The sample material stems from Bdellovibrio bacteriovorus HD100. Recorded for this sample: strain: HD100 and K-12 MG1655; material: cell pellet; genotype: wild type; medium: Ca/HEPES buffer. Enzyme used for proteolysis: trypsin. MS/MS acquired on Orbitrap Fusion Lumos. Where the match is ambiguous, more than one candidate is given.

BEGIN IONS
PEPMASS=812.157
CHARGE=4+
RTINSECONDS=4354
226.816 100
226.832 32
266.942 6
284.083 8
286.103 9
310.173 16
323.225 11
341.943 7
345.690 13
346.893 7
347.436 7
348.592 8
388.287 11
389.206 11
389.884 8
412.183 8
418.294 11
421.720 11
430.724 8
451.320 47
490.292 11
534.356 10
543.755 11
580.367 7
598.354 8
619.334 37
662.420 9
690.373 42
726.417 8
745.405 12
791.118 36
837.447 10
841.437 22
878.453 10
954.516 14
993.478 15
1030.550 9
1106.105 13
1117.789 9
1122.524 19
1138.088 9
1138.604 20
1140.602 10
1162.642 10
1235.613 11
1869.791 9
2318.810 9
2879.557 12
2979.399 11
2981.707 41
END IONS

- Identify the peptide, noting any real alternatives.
  [+304.2071]-NAEASTDELNDSLNLASNQLDQM[+15.9949]K[+304.2071] (very high)

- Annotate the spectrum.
  451.32 [y1], 690.37 [b4], 619.33 [b3], 841.44 [y4], 1122.52 [b8], 993.48 [b7], 954.52 [y5], 1235.61 [b9], 490.29 [b2], 878.45 [b6], 534.36 [y2-CH4SO], 598.35 [y2], 726.42 [y3]